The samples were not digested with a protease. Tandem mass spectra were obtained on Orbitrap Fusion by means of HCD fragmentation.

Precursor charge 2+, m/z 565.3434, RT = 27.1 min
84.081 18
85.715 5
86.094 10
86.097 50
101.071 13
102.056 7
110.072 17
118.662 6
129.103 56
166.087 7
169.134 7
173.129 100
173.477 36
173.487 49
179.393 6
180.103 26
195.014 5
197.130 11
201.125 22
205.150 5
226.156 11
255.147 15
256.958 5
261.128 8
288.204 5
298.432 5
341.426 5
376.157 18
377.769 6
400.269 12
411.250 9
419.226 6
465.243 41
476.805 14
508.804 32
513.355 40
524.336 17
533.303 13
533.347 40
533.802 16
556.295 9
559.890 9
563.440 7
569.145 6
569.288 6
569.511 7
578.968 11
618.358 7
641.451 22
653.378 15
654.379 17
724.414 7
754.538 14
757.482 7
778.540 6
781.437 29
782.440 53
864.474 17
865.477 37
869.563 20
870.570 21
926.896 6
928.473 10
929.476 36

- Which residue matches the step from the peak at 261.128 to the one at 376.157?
  The peaks are 115.029 apart, matching aspartate (D) with residue mass 115.027.

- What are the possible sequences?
  IM(ox)DIKPKRI
Estimated probability: 99%

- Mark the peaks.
  288.204 [y2], 513.355 [y4], 641.451 [y5], 754.538 [y6], 377.769 [y6++], 869.563 [y7], 508.804 [y8++], 261.128 [b2], 376.157 [b3], 476.805 [y8-CH4SO++], 197.130 [b2-CH4SO], 533.347 [precursor-CH4SO++], 84.081 [immonium K-NH3], 86.097 [immonium L/I], 870.570 [y7 13C]

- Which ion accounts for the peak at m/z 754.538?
  That's y6 at m/z 754.538, in other words the last 6 residues (IKPKRI), charge 1+.

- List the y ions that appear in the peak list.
  y2, y4, y5, y6, y7 and y8.

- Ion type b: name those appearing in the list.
  b2 and b3.

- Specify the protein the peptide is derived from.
  Kinesin-like protein KIF20B (KIF20B, Q96Q89), residues 1564 to 1572.